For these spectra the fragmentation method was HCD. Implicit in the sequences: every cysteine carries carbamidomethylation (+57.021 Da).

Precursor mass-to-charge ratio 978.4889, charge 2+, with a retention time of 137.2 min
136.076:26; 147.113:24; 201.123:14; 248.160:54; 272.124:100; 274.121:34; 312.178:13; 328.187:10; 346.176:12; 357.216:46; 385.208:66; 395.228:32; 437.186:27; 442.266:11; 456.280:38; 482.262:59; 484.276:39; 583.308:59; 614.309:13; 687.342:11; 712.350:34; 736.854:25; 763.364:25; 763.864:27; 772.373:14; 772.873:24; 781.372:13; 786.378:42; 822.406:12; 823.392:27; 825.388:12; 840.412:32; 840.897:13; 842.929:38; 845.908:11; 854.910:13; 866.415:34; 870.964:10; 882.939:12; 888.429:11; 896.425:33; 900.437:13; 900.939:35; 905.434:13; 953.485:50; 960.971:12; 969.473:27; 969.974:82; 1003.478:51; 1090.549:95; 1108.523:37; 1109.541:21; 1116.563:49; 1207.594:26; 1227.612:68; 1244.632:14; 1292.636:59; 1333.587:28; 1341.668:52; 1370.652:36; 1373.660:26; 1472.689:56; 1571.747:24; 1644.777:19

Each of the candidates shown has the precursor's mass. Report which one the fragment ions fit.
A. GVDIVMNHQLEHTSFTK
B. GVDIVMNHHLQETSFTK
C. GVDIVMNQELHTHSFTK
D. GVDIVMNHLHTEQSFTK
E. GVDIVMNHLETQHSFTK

Option B. Matched fragment ions of the b and y series: 24 for A, 30 for B, 19 for C, 23 for D and 22 for E.

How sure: 0.99
Explained peaks: 147.11 is y1; 248.16 is y2; 395.23 is y3; 482.26 is y4; 583.31 is y5; 712.35 is y6; 840.41 is y7; 953.49 is y8; 1090.55 is y9; 1227.61 is y10; 614.31 is y10++; 1341.67 is y11; 1472.69 is y12; 736.85 is y12++; 1571.75 is y13; 786.38 is y13++; 842.93 is y14++; 900.44 is y15++; 272.12 is b3; 385.21 is b4; 484.28 is b5; 866.42 is b8; 1003.48 is b9; 1116.56 is b10; 1244.63 is b11; 1373.66 is b12; 687.34 is b12++; 781.37 is b14++; 854.91 is b15++; 905.43 is b16++; 822.41 is y7-H2O; 823.39 is y7-NH3; 772.37 is b14-H2O++; 772.87 is b14-NH3++; 845.91 is b15-H2O++; 896.43 is b16-H2O++; 357.22 is a4; 456.28 is a5; 969.47 is precursor-H2O++; 969.97 is precursor-NH3++; 328.19 is VDI internal